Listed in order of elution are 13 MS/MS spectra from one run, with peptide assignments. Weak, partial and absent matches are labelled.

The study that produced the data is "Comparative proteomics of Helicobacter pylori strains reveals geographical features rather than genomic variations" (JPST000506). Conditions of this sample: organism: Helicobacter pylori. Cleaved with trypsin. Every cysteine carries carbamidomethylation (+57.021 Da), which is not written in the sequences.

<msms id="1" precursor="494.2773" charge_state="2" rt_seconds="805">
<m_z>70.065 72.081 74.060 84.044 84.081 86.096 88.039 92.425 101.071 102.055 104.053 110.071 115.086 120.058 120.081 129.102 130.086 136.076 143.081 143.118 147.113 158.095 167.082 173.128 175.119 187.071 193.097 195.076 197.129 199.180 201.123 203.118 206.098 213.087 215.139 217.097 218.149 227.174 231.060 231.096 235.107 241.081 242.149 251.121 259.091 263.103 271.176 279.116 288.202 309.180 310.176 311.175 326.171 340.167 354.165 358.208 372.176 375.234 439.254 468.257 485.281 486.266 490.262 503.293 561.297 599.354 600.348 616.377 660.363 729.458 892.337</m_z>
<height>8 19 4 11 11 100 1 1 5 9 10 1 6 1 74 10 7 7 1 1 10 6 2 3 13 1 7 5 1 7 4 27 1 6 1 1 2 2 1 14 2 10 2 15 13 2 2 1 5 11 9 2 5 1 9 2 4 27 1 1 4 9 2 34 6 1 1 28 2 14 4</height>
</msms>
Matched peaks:
y1: 175.119
y2: 288.202
y3: 375.234
y4: 503.293
y5: 616.377
y6: 729.458
b2: 259.091
b3: 372.176
y2-NH3: 271.176
y3-NH3: 358.208
y4-H2O: 485.281
y4-NH3: 486.266
y5-NH3: 599.354
b2-H2O: 241.081
b3-H2O: 354.165
a1: 102.055
a2: 231.096
internal-SI-CO: 173.128
internal-LL-CO: 199.180
internal-SI: 201.123
internal-LL: 227.174
internal-LQ: 242.149
E-H2O immonium: 84.044
L/I immonium: 86.096
Q immonium: 101.071
Candidates, best first:
1. EELLQSIR (0.99)
PTMs: none; Monoisotopic mass: 986.5397 Da; Precursor neutral mass: 986.540 Da

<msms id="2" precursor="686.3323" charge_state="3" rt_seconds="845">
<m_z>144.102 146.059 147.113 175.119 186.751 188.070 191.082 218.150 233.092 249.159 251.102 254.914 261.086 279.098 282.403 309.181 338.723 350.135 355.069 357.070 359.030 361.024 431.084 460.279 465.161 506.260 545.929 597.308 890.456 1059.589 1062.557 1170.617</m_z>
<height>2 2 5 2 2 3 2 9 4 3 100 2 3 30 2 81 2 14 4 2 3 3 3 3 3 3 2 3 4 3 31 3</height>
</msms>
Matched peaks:
y1: 147.113
y2: 218.150
y4: 460.279
y9: 1059.589
b2: 279.098
b3: 350.135
b4: 465.161
y10-NH3: 1170.617
b2-H2O: 261.086
a2: 251.102
Candidates, best first:
1. DYADYLEQNNKKDELAK (0.90)
PTMs: none; Monoisotopic mass: 2055.9749 Da; Precursor neutral mass: 2055.975 Da

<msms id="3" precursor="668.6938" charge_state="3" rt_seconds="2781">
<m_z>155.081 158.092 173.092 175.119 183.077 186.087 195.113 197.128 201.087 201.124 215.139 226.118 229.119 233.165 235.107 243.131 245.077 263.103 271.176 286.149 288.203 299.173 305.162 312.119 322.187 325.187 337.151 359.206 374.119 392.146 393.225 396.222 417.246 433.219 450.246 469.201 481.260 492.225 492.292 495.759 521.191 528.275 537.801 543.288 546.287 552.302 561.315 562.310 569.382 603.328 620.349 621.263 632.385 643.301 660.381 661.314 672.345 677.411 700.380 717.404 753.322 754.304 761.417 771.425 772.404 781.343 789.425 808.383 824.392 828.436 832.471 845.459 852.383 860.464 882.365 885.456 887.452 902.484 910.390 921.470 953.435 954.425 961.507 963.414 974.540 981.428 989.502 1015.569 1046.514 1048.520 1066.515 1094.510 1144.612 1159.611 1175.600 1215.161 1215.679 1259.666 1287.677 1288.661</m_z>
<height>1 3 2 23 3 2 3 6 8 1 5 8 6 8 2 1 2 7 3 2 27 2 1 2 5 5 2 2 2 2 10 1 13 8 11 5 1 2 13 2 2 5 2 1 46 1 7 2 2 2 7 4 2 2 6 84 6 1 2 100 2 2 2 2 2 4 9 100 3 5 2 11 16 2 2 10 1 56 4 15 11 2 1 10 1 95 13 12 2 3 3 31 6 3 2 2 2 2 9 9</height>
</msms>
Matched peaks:
y1: 175.119
y2: 322.187
y3: 393.225
y4: 492.292
y5: 620.349
y6: 717.404
y6²⁺: 359.206
y7: 845.459
y8: 902.484
y9: 1015.569
y10: 1144.612
b2: 286.149
b3: 433.219
b4: 561.315
b5: 660.381
b6: 789.425
b7: 860.464
b8: 989.502
b10: 1159.611
b11: 1287.677
y1-NH3: 158.092
y2-NH3: 305.162
y5-NH3: 603.328
y6-NH3: 700.380
y7-NH3: 828.436
y8-NH3: 885.456
b6-NH3: 772.404
b9-NH3²⁺: 543.288
a5: 632.385
a7: 832.471
a8: 961.507
a11: 1259.666
internal-IGQ: 299.173
internal-PQV: 325.187
internal-IGQP: 396.222
Candidates, best first:
1. REFKVEAEIGQPQVAFR (0.99)
PTMs: none; Monoisotopic mass: 2003.0589 Da; Precursor neutral mass: 2003.060 Da

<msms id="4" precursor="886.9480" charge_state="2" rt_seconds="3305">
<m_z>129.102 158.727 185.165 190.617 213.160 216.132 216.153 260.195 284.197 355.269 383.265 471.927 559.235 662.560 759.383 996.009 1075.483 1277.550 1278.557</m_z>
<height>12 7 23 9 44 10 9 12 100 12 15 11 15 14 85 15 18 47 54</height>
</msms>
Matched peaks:
y6: 759.383
y9: 1075.483
y11: 1277.550
b2: 213.160
b3: 284.197
b4: 383.265
a2: 185.165
a4: 355.269
y11+i: 1278.557
Candidates, best first:
1. IVAVISDSNDPNEMIR (0.90)
PTMs: none; Monoisotopic mass: 1771.8774 Da; Precursor neutral mass: 1771.881 Da

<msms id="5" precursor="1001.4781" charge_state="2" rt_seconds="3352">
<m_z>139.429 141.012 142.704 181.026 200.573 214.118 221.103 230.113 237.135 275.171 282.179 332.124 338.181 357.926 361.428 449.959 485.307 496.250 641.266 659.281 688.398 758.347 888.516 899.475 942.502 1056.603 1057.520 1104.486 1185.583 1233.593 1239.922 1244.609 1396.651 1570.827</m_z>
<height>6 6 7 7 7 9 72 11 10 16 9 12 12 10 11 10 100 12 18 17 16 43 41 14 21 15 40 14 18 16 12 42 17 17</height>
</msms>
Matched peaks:
y3: 275.171
y5: 485.307
y8: 899.475
y11: 1244.609
b6: 659.281
b7: 758.347
b3-H2O: 332.124
b6-H2O: 641.266
internal-PLA: 282.179
internal-THV: 338.181
Candidates, best first:
1. DFSATHVMVDYNHPLAGK (0.90)
PTMs: none; Monoisotopic mass: 2000.9414 Da; Precursor neutral mass: 2000.942 Da

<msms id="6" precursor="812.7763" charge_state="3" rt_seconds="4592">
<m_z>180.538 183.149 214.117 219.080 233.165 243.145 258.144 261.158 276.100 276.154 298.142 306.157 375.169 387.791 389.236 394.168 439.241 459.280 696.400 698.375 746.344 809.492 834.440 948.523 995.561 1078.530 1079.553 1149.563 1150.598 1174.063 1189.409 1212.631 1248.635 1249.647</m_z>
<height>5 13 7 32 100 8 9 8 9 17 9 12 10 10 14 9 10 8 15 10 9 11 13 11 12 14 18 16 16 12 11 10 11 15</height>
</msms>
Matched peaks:
y2: 276.154
y3: 389.236
y6: 696.400
y7: 809.492
y9: 995.561
b2: 261.158
y2-H2O: 258.144
b2-H2O: 243.145
a2: 233.165
Candidates, best first:
1. FIGENKKPTPLSEADIGHILEK (0.90)
PTMs: none; Monoisotopic mass: 2435.3060 Da; Precursor neutral mass: 2435.307 Da

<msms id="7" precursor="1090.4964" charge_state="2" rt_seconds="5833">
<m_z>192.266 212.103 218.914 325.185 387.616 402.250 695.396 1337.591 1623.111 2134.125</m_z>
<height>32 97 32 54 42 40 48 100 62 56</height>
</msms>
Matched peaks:
y4: 402.250
y12: 1337.591
internal-PNI: 325.185
Candidates, best first:
1. ANPNIDAFCIQACESSGGLR (0.60)
Precursor neutral mass: 2178.978 Da

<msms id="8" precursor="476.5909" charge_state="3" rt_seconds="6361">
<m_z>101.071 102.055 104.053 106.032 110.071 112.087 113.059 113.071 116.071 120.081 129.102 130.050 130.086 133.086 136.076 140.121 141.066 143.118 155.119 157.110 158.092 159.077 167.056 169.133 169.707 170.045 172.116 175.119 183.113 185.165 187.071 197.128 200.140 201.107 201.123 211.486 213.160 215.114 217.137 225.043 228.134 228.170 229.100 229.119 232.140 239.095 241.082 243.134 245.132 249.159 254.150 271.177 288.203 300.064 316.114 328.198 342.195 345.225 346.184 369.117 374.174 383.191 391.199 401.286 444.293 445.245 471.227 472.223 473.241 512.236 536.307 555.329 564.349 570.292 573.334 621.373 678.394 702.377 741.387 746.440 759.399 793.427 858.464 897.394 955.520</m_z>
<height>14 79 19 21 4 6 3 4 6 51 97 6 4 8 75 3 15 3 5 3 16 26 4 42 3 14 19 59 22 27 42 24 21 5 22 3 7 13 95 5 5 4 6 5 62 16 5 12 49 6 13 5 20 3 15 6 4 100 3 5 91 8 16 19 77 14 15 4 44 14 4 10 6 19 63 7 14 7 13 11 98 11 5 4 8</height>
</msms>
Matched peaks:
y1: 175.119
y2: 232.140
y3: 345.225
y4: 444.293
y5: 573.334
y6: 702.377
y7: 759.399
y8: 858.464
y9: 955.520
b2: 245.132
b3: 374.174
b4: 473.241
b5: 570.292
y1-H2O: 157.110
y1-NH3: 158.092
y2-NH3: 215.114
y3-NH3: 328.198
y5-H2O: 555.329
y7-H2O: 741.387
a2: 217.137
a4: 445.245
internal-GE-CO: 159.077
internal-VP-CO: 169.133
internal-VL-CO: 185.165
internal-GE: 187.071
internal-VP: 197.128
internal-EV-CO: 201.123
internal-VL: 213.160
internal-EV: 229.119
internal-IE: 243.134
internal-PVG: 254.150
internal-GEE: 316.114
internal-PVGE: 383.191
internal-PVGEE: 512.236
E immonium: 102.055
M immonium: 104.053
R-NH3 immonium: 112.087
Candidates, best first:
1. MIEVPVGEEVLGR (0.99)
PTMs: none; Monoisotopic mass: 1426.7490 Da; Precursor neutral mass: 1426.751 Da

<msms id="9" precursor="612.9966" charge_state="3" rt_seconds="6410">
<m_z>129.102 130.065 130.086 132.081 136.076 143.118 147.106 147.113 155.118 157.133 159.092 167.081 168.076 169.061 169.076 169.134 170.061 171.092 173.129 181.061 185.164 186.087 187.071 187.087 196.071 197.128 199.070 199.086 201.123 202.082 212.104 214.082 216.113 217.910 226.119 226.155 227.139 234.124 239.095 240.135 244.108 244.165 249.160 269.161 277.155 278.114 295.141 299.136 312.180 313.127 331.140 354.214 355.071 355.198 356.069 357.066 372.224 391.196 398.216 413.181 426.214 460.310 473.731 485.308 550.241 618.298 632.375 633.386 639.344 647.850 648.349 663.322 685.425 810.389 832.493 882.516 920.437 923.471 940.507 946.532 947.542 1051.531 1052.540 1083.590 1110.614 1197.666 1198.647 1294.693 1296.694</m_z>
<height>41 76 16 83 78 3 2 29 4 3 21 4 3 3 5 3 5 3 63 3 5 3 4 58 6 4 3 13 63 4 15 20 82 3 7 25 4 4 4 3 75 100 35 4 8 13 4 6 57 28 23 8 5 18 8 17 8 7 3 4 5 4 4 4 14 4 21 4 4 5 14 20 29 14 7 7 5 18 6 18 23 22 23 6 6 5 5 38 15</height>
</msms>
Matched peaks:
y1: 147.113
y2: 244.165
y3: 372.224
y4: 485.308
y5: 632.375
y7: 882.516
y9: 1083.590
y11: 1294.693
y11²⁺: 647.850
b2: 244.108
b3: 331.140
y1-H2O: 129.102
y1-NH3: 130.086
y2-H2O: 226.155
y2-NH3: 227.139
y3-H2O: 354.214
y3-NH3: 355.198
b3-H2O: 313.127
b4-H2O: 426.214
a2: 216.113
internal-PNS: 299.136
internal-HIF: 398.216
internal-PNSNHI: 663.322
W immonium: 159.092
Candidates, best first:
1. GWSIVPNSNHIFIQPK (0.99)
PTMs: none; Monoisotopic mass: 1835.9683 Da; Precursor neutral mass: 1835.968 Da
Further peaks fit a co-eluting peptide: IYNFPQSILK, 2+, precursor 611.85. Ions: b2 277.155, b3 391.196, y4 460.310, y6 685.425, y7 832.493, y8 946.532

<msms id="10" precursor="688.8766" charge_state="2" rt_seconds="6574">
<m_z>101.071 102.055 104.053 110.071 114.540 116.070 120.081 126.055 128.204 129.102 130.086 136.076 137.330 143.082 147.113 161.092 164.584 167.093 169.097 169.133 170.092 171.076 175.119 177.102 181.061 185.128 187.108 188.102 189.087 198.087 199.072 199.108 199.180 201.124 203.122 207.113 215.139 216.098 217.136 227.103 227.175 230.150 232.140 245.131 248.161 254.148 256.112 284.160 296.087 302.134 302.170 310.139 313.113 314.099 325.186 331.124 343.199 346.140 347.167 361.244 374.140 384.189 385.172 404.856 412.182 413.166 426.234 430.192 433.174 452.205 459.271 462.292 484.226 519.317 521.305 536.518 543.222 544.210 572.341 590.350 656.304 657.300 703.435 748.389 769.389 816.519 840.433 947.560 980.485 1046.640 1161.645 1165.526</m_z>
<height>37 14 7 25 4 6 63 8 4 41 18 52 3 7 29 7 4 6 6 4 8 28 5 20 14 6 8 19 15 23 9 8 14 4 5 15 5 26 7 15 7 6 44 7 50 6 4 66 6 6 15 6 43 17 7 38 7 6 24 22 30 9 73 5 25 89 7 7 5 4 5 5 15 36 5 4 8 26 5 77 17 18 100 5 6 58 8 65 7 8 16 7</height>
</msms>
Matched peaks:
y1: 147.113
y2: 248.161
y3: 361.244
y4: 462.292
y5: 519.317
y6: 590.350
y7: 703.435
y8: 816.519
y9: 947.560
y11: 1161.645
b2: 216.098
b3: 331.124
b4: 430.192
y1-H2O: 129.102
y1-NH3: 130.086
y2-H2O: 230.150
y6-H2O: 572.341
b2-H2O: 198.087
b2-NH3: 199.072
b3-H2O: 313.113
b3-NH3: 314.099
b4-H2O: 412.182
b4-NH3: 413.166
b5-H2O: 543.222
b5-NH3: 544.210
b6-H2O: 656.304
b7-H2O: 769.389
b8-H2O: 840.433
a1: 101.071
a2: 188.102
internal-IA: 185.128
internal-II-CO: 199.180
internal-TL: 215.139
internal-MI-CO: 217.136
internal-II: 227.175
internal-MI: 245.131
internal-SDV: 302.134
internal-IAGT: 343.199
internal-DVM: 346.140
internal-SDVM: 433.174
M immonium: 104.053
Candidates, best first:
1. QSDVMIIAGTLTK (0.99)
PTMs: none; Monoisotopic mass: 1375.7381 Da; Precursor neutral mass: 1375.739 Da

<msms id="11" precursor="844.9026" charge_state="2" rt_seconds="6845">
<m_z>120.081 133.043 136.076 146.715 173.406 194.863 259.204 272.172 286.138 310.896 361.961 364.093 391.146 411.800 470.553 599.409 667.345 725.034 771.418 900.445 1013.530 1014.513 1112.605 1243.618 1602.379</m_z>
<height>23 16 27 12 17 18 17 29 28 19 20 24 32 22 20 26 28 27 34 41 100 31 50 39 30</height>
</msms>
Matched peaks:
y2: 272.172
y7: 900.445
y8: 1013.530
y9: 1112.605
y10: 1243.618
b3: 286.138
internal-VCM: 391.146
C(cam) immonium: 133.043
Candidates, best first:
1. EGVCMVLEIEEQPR (0.90)
PTMs: only the fixed ones; Monoisotopic mass: 1687.7909 Da; Precursor neutral mass: 1687.791 Da

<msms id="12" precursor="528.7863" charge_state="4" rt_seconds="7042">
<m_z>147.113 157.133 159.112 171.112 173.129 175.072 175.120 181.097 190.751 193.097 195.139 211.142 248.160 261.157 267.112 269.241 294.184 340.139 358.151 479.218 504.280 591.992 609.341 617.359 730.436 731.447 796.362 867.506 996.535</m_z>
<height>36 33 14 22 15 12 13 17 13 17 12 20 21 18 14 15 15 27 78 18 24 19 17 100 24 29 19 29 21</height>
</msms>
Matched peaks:
y1: 147.113
y2: 248.160
y4: 504.280
y5: 617.359
y6: 730.436
y7: 867.506
y8: 996.535
b2: 171.112
internal-GYH: 358.151
Candidates, best first:
1. IGYHFQSVAIEHLIQQTK (0.90)
PTMs: none; Monoisotopic mass: 2111.1164 Da; Precursor neutral mass: 2111.116 Da

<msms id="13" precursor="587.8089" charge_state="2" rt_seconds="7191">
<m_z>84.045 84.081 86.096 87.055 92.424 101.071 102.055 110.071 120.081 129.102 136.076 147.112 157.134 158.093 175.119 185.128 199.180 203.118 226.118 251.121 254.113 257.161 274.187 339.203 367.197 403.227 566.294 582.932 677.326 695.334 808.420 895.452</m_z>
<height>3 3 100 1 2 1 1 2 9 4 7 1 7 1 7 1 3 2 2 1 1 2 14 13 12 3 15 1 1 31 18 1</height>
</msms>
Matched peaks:
y1: 175.119
y2: 274.187
y3: 403.227
y4: 566.294
y5: 695.334
y6: 808.420
b3: 254.113
b4: 367.197
y1-NH3: 158.093
y2-NH3: 257.161
y5-H2O: 677.326
a1: 84.045
a3: 226.118
a4: 339.203
internal-AL-CO: 157.134
internal-AL: 185.128
L/I immonium: 86.096
Q immonium: 101.071
E immonium: 102.055
Y immonium: 136.076
Candidates, best first:
1. [Gln->pyro-Glu]-QAALIEYEVR (0.99)
PTMs: cyclisation to pyroglutamate on the N-terminus; Monoisotopic mass: 1173.6030 Da; Precursor neutral mass: 1173.603 Da